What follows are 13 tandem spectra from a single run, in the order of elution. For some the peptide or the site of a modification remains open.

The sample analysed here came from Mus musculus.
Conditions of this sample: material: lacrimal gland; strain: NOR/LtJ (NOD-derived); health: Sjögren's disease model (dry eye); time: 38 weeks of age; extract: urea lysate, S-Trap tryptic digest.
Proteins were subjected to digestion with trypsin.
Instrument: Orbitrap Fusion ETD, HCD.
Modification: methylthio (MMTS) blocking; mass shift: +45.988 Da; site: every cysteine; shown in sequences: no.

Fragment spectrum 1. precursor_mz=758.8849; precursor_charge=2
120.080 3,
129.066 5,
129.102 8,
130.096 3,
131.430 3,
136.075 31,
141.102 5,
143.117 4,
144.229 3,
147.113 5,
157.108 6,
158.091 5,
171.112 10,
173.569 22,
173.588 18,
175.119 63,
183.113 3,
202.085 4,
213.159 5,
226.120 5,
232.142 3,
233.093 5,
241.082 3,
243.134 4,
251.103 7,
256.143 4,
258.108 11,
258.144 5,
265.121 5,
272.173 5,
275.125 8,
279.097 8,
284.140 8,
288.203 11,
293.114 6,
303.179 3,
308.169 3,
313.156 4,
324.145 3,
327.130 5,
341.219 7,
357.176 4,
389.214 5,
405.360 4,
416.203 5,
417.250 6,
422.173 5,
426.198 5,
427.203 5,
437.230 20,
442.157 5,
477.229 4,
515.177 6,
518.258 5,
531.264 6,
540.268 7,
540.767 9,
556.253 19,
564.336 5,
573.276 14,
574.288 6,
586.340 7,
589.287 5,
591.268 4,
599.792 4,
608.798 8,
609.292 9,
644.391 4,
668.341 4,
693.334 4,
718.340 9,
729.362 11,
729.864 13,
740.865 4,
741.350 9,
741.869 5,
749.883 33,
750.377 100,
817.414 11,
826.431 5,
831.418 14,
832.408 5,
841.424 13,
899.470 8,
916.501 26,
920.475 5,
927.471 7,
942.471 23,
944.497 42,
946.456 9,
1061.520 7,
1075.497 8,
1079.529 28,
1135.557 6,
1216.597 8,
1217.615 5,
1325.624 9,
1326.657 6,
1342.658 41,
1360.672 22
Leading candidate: RPQSQAYIPWDR, probability 99%
Chemical formula: C68H101N21O19
Calculated mass: 1515.7583 Da
Peaks accounted for:
Imm-Y	136.08
y1-H2O	157.11
y1-NH3	158.09
y1	175.12
internal-PQ	226.12
internal-PW-CO	256.14
internal-PW	284.14
b7++	416.20
y4-NH3	556.25
y4	573.28
b6	668.34
parent-H2O++	749.88
parent-NH3++	750.38
b7	831.42
y6-NH3	832.41
a8	916.50
y7	920.48
b8-NH3	927.47
b8	944.50
y9	1135.56
b11-NH3	1325.62
b11	1342.66
y11	1360.67

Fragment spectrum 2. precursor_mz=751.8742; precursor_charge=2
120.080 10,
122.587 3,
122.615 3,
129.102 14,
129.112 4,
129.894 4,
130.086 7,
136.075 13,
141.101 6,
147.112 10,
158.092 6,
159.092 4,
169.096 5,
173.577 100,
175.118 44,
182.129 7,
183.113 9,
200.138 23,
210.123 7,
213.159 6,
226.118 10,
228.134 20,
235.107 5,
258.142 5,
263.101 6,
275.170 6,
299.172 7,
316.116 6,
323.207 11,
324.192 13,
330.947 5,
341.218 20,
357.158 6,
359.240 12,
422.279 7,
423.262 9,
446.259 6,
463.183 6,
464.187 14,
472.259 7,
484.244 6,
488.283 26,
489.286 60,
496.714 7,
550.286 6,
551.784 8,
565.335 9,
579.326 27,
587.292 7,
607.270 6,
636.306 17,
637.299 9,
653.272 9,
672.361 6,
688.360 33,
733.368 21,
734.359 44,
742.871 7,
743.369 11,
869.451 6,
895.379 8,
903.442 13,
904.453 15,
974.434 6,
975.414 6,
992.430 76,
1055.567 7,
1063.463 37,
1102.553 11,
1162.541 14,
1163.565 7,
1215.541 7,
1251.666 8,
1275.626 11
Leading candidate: QVLVAPGNAGTACAGK, probability 99%
Chemical formula: C62H107N19O20S2
Calculated mass: 1501.7381 Da
Peaks accounted for:
y1-H2O	129.10
y1-NH3	130.09
y1	147.11
a2	200.14
b2-H2O	210.12
internal-APG	226.12
b2	228.13
y3-NH3	258.14
y3	275.17
b3-H2O	323.21
b3-NH3	324.19
b3	341.22
b4-H2O	422.28
b4-NH3	423.26
y11++	496.71
y7	653.27
parent-H2O++	742.87
parent-NH3++	743.37
y10	895.38
y11-H2O	974.43
y11-NH3	975.41
y11	992.43
y12	1063.46
y13	1162.54
y14	1275.63

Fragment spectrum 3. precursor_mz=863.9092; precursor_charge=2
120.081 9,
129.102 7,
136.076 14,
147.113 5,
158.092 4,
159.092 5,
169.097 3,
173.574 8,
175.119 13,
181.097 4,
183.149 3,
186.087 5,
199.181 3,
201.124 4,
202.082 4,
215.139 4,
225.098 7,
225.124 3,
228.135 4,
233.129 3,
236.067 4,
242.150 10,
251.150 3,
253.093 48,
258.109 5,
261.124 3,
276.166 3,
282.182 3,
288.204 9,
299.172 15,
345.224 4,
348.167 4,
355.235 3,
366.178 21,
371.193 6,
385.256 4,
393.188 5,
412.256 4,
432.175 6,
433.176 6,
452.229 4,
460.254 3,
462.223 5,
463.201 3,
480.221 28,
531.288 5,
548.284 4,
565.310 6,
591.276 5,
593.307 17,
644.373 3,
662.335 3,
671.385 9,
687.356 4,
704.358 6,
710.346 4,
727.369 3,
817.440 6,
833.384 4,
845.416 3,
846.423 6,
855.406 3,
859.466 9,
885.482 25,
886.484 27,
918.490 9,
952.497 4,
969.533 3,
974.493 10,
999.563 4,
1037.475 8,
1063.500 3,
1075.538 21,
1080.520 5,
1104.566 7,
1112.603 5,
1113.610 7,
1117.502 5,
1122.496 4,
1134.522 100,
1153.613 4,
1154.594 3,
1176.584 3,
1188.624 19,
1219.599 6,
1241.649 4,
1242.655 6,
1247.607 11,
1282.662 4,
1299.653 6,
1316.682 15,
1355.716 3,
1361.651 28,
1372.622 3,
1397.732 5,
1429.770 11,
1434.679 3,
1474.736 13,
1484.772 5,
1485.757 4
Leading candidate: DHINLPGFCGQNPLR, probability 99%
Chemical formula: C74H115N23O21S2
Calculated mass: 1725.8079 Da
Peaks accounted for:
Imm-F	120.08
y1-NH3	158.09
y1	175.12
a2	225.10
internal-IN	228.14
internal-HI	251.15
b2	253.09
y2	288.20
b3-H2O	348.17
b3	366.18
y3	385.26
a4	452.23
b4	480.22
a5	565.31
b5	593.31
y7	833.38
parent-NH3++	855.41
y9	1037.48
y10-NH3	1117.50
y10	1134.52
y11	1247.61
y12	1361.65
y13	1474.74
Apparently also in the isolation window: NALLQLTDSQIADVAR (2+), giving b2 186.09, b3 299.17, y3 345.22, b4 412.26, y4 460.25, y5 531.29, y6 644.37, y8 859.47, y9 974.49, y10 1075.54, y11 1188.62, y12 1316.68, y13 1429.77

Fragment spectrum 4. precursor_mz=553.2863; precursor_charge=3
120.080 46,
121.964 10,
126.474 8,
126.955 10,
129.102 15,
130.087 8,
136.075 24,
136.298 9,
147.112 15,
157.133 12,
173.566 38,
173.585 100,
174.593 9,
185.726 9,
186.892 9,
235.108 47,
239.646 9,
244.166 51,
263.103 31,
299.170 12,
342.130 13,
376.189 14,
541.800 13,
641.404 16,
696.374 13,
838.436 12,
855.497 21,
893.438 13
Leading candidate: DFLSNPEDVANLVPK, probability 90%
Chemical formula: C74H116N18O25
Calculated mass: 1656.8359 Da
Peaks accounted for:
Imm-F	120.08
y1-H2O	129.10
y1-NH3	130.09
y1	147.11
a2	235.11
y2	244.17
b2	263.10
internal-ANL	299.17
internal-PED	342.13
b3	376.19
y6	641.40
y8	855.50

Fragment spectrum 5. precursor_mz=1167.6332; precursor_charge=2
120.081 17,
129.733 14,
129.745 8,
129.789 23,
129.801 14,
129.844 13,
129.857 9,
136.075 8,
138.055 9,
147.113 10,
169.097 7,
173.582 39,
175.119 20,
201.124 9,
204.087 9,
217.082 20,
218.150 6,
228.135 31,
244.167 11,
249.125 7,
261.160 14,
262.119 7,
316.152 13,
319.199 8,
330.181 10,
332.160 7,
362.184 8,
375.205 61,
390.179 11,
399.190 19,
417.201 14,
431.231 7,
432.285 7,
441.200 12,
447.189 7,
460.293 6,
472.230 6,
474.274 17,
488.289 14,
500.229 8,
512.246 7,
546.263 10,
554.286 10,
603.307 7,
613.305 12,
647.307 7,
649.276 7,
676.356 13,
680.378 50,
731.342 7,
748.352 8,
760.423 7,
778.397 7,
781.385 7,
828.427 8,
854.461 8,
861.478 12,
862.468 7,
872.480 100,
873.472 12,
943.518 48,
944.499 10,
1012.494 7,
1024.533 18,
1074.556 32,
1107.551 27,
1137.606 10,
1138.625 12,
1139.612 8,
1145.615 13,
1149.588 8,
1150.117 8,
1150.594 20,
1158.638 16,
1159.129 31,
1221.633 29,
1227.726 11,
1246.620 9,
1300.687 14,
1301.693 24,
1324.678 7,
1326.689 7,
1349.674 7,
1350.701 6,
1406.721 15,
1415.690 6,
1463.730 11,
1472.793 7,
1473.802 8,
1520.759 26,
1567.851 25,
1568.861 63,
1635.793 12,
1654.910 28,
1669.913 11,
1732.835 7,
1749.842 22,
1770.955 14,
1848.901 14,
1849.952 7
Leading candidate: GANFITQILLRPGASDLTGSFR, probability 60%; anything else, probability 40%
Peaks accounted for:
Imm-F	120.08
y1	175.12
a4	362.18
b4	390.18
y11++	554.29
y6	680.38
b8-NH3	828.43
y11	1107.55
parent-H2O++	1158.64
parent-NH3++	1159.13
b11	1227.73
y12-NH3	1246.62
y14-NH3	1472.79
y14-NH3 iso1	1473.80
b16	1654.91
Apparently also in the isolation window: SEVTFTTPAVYIYTSGTTGLPK (2+), giving y1 147.11, b2 217.08, y2 244.17, b3 316.15, b4 417.20, y8 760.42, y9 861.48, y10 1024.53, y12 1300.69, y15 1567.85

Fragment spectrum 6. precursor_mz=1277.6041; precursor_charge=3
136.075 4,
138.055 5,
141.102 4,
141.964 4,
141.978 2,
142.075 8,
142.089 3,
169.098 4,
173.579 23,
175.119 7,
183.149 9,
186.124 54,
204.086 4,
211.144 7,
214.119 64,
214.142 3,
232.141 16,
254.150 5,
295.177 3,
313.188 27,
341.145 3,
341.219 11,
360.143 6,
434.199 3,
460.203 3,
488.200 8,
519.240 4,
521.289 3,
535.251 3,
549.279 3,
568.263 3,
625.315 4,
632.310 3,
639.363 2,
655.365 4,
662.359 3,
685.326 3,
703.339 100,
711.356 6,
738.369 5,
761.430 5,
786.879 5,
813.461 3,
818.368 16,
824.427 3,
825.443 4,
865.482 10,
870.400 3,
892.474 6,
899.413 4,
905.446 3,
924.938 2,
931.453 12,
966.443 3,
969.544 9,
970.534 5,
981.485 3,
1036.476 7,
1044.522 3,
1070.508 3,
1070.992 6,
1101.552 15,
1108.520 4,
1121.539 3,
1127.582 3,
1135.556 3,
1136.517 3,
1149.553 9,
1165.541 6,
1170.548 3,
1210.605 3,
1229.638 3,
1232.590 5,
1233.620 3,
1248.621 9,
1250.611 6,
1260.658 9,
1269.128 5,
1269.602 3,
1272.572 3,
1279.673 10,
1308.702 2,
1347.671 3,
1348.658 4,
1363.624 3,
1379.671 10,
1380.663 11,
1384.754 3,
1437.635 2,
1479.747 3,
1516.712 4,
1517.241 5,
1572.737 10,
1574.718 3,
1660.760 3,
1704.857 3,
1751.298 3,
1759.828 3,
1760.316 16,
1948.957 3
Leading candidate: NVVPICQPSAGVHIVMPGYYSPENMGLLDPATSDGR, probability 90%
Chemical formula: C166H260N44O52S4
Calculated mass: 3829.7936 Da
Peaks accounted for:
Imm-Y	136.08
internal-PA-CO	141.10
internal-PA	169.10
y1	175.12
internal-PI-CO	183.15
a2	186.12
internal-PI	211.14
b2	214.12
y2	232.14
b3-H2O	295.18
b3	313.19
internal-PEN	341.15
internal-PIC	360.14
y4	434.20
internal-PICQ	488.20
y5	535.25
internal-PSAGVH	549.28
y7-H2O	685.33
y7	703.34
y15++	786.88
y8	818.37
y9	931.45
b9-H2O	966.44
y10	1044.52
y11	1101.55
b21-NH3++	1121.54
y12	1232.59
b13	1348.66
y26-H2O++	1379.67
y15	1572.74
y33-NH3++	1751.30
y33++	1759.83

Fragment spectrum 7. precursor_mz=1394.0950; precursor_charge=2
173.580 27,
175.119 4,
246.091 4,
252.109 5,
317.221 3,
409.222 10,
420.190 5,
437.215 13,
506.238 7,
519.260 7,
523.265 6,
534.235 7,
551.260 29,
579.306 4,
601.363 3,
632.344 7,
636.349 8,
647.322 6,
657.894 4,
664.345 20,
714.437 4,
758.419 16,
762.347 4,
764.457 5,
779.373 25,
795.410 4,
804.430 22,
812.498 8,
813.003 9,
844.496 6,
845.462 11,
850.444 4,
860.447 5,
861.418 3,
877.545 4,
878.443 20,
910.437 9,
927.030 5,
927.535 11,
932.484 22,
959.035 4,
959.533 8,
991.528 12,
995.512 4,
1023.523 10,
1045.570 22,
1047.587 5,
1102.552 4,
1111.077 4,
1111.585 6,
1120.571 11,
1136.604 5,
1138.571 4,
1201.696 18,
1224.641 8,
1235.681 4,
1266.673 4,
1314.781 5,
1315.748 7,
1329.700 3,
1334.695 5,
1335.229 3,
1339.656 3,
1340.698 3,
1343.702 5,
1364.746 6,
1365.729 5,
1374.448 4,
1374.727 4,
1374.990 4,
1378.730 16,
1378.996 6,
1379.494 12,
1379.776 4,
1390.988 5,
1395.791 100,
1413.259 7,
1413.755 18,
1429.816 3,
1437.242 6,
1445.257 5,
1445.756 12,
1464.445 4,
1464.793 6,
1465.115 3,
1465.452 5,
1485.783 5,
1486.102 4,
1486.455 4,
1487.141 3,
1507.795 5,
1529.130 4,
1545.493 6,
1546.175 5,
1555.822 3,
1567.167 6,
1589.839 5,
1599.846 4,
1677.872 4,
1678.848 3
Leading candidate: NMNCIEMGGNPLENSGFEPGAFDGLK, probability 60%; anything else, probability 40%
Peaks accounted for:
b2	246.09
y3	317.22
y5	579.31
y6-H2O	632.34
y8	804.43

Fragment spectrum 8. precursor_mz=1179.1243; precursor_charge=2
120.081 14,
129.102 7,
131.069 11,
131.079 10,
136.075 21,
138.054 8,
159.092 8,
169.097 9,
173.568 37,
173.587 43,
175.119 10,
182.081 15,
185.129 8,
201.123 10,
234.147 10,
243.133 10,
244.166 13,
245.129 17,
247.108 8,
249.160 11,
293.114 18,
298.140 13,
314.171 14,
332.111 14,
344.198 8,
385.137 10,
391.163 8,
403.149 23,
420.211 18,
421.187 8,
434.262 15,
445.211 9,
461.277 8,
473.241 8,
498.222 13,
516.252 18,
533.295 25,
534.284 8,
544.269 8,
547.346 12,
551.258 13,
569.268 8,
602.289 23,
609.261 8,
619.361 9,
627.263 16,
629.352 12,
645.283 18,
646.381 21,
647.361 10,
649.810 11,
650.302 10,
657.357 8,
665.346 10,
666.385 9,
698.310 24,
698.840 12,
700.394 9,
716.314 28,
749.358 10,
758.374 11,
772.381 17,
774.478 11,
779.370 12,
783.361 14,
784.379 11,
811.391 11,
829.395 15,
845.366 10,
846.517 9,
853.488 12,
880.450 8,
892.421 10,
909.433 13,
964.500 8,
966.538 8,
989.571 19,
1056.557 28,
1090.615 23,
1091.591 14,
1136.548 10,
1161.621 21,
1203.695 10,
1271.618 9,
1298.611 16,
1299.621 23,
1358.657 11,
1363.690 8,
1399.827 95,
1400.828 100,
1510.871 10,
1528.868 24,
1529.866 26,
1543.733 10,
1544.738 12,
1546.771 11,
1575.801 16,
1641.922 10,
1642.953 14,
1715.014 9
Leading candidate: SEDALEALEPVLTSQNILSISK, probability 99%
Chemical formula: C102H173N25O38
Calculated mass: 2356.2373 Da
Peaks accounted for:
y1-H2O	129.10
y2	234.15
internal-ALE	314.17
b3	332.11
b4-H2O	385.14
b4	403.15
y4	434.26
b5-H2O	498.22
y5	547.35
b6-H2O	627.26
b6	645.28
b7-H2O	698.31
b7	716.31
y7	774.48
b8-H2O	811.39
b8	829.40
y9	989.57
y10	1090.62
b11-H2O	1136.55
y11	1203.70
y13	1399.83
y13 iso1	1400.83
y14-H2O	1510.87
y14	1528.87
y14 iso1	1529.87

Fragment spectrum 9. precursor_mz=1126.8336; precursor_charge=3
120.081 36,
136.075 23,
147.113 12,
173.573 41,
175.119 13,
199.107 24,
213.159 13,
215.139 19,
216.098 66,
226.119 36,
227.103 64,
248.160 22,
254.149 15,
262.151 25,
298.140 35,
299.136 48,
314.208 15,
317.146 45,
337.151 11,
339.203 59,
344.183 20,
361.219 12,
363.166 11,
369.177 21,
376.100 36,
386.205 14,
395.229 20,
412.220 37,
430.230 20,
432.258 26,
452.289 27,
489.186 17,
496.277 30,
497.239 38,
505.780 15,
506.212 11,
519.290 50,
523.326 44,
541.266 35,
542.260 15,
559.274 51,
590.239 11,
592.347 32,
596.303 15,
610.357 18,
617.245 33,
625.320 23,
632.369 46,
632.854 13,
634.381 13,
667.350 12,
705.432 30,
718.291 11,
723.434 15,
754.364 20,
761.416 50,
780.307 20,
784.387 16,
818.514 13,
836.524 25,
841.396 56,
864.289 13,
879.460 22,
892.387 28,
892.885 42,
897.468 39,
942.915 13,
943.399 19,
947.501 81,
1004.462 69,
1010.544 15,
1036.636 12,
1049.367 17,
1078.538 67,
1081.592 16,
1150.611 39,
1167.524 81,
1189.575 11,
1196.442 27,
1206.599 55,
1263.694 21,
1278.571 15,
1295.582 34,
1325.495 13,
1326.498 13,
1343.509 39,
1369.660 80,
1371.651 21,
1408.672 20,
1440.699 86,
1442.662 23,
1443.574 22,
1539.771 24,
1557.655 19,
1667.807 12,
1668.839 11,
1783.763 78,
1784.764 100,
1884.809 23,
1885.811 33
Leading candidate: LCGGDDDAAGQFFPEAAQVAYQMWELSAVSR, probability 99%
Chemical formula: C147H216N38O48S3
Calculated mass: 3377.4791 Da
Peaks accounted for:
Imm-F	120.08
Imm-Y	136.08
y1	175.12
y2	262.15
internal-PEA	298.14
y3	361.22
internal-AYQ	363.17
internal-PEAA	369.18
y4	432.26
internal-PEAAQ	497.24
y5	519.29
internal-PEAAQV	596.30
y6	632.37
y7	761.42
b9	864.29
y8	947.50
b11	1049.37
y9	1078.54
y10-NH3	1189.58
b12	1196.44
y10	1206.60
b13-H2O	1325.50
b13-H2O iso1	1326.50
b13	1343.51
y11	1369.66
y12	1440.70
y13	1539.77
y14	1667.81
Apparently also in the isolation window: SQTLEPQILASILVTPECLQYYSEETFTK (3+), giving y1 147.11, b2 216.10, y2 248.16, b3 317.15, y3 395.23, b4 430.23, y4 496.28, b5 559.27, y5 625.32, y6 754.36, b7 784.39, y7 841.40, b8 897.47, y8 1004.46, b10 1081.59, y9 1167.52, y10 1295.58, y11 1408.67, y12 1557.66, y14 1783.76, y15 1884.81

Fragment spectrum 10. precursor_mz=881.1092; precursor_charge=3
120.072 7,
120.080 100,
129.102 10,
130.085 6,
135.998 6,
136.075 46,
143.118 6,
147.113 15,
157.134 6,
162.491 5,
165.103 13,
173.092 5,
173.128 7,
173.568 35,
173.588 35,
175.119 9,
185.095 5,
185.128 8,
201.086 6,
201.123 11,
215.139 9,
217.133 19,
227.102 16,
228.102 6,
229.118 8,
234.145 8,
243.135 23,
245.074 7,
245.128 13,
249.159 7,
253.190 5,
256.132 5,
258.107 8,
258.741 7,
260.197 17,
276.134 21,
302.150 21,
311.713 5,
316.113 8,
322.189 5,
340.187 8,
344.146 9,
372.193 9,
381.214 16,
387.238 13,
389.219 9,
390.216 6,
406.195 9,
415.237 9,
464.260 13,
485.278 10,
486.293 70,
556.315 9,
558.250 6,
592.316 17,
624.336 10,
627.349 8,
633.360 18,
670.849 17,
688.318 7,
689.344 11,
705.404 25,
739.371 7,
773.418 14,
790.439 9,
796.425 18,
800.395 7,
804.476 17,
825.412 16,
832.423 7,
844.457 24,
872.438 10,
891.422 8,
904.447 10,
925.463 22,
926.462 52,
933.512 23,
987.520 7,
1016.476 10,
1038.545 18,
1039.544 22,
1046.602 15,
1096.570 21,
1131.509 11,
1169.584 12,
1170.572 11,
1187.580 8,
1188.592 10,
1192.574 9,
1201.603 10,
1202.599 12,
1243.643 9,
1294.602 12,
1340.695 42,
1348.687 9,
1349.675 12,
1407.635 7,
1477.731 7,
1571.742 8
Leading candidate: FQSILAEDFLEFYLEYFPELK, probability 98%
Chemical formula: C130H181N23O36
Calculated mass: 2640.3040 Da
Peaks accounted for:
Imm-F	120.08
y1-H2O	129.10
y1-NH3	130.09
Imm-Y	136.08
y1	147.11
y2	260.20
b2	276.13
internal-AED	316.11
internal-PEL	340.19
internal-YLE	406.20
y4	486.29
y9-H2O++	592.32
y5	633.36
y11++	739.37
y6	796.43
b8	904.45
y7	925.46
y8	1038.55
y8 iso1	1039.54
y9	1201.60
y9 iso1	1202.60
y10	1348.69
y11	1477.73

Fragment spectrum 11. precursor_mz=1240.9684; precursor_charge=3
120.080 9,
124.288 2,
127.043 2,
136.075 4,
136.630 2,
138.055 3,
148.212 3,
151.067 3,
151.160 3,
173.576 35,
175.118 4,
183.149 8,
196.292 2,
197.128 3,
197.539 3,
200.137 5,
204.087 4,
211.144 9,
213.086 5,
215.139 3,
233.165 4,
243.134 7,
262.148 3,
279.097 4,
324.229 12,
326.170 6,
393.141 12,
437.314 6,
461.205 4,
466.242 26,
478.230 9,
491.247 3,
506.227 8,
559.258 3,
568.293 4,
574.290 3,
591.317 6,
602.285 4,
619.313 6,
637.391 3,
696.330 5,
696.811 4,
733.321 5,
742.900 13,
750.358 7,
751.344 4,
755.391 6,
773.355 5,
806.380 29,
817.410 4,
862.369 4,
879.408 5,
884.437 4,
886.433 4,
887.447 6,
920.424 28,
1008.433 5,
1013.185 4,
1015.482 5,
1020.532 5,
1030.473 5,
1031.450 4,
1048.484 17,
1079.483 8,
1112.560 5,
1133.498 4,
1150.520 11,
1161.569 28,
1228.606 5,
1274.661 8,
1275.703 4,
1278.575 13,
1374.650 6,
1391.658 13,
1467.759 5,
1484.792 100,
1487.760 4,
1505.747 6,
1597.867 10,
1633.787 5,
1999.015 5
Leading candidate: YDNILMEEAAQILEIETFIPLLLQNPQDGFSR, probability 99%
Chemical formula: C168H262N40O53S
Calculated mass: 3719.8757 Da
Peaks accounted for:
Imm-F	120.08
Imm-Y	136.08
y1	175.12
internal-IP-CO	183.15
internal-IP	211.14
internal-LE-CO	215.14
internal-LE	243.13
y2	262.15
b2	279.10
internal-IPL	324.23
b3	393.14
internal-IPLL	437.31
y4	466.24
a4	478.23
b4	506.23
a5	591.32
b5-NH3	602.29
b5	619.31
b6-NH3	733.32
y13++	742.90
b6	750.36
y7	806.38
b7-NH3	862.37
b7	879.41
y8	920.42
b8	1008.43
y9-H2O	1030.47
y9-NH3	1031.45
y9	1048.48
b9	1079.48
b10-NH3	1133.50
b10	1150.52
y10	1161.57
y11	1274.66
b11	1278.58
b12-NH3	1374.65
b12	1391.66
y13-NH3	1467.76
y13	1484.79
y14	1597.87
b14	1633.79

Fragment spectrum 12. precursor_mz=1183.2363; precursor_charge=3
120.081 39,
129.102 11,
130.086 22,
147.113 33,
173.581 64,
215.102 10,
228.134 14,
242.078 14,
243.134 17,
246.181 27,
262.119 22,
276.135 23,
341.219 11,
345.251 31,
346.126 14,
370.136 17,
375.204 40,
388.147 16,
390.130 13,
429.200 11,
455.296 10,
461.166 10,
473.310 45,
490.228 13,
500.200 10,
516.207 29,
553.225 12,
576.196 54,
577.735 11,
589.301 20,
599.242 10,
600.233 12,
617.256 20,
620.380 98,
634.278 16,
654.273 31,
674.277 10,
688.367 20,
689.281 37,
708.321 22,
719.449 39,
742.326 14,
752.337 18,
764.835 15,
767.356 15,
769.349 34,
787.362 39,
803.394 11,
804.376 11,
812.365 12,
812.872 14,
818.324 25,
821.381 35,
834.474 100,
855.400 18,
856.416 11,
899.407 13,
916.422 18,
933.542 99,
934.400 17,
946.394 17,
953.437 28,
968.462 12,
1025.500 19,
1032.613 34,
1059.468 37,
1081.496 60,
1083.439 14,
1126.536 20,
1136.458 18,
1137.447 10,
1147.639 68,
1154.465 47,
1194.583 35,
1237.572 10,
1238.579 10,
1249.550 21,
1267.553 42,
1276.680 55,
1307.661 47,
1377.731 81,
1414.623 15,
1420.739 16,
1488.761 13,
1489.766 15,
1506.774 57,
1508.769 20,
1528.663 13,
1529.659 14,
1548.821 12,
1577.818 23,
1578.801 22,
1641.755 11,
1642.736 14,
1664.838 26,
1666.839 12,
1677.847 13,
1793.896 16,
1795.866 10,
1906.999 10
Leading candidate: DGSQQTGLFCALFNLLESAETEDVVDVFQVVK, probability 99%
Chemical formula: C156H243N37O53S2
Calculated mass: 3546.6898 Da
Peaks accounted for:
Imm-F	120.08
y1-H2O	129.10
y1-NH3	130.09
y1	147.11
internal-DV	215.10
internal-NL	228.13
b3-H2O	242.08
internal-LE	243.13
y2	246.18
internal-FN	262.12
internal-FQ	276.14
internal-NLL	341.22
y3	345.25
internal-TED	346.13
b4-H2O	370.14
internal-LFN	375.20
b4	388.15
internal-DVVD	429.20
y4	473.31
b5	516.21
b6-H2O	599.24
b6-NH3	600.23
b6	617.26
y5	620.38
b7	674.28
y6	719.45
b8-H2O	769.35
b8	787.36
y7	834.47
b9-H2O	916.42
y8	933.54
y9	1032.61
b11-H2O	1136.46
b11-NH3	1137.45
y10	1147.64
b11	1154.47
b12-H2O	1249.55
b12	1267.55
y11	1276.68
y12	1377.73
b13	1414.62
y13-H2O	1488.76
y13-H2O iso1	1489.77
y13	1506.77
b14	1528.66
b14 iso1	1529.66
y14	1577.82
b15	1641.76
y15	1664.84
y16	1793.90

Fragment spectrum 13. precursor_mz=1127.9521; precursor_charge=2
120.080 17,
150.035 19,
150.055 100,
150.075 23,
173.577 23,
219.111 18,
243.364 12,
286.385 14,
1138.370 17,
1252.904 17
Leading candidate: FAFTTEDYDMFEVCFESK, probability 60%; anything else, probability 40%
Peaks accounted for:
Imm-F	120.08
b2	219.11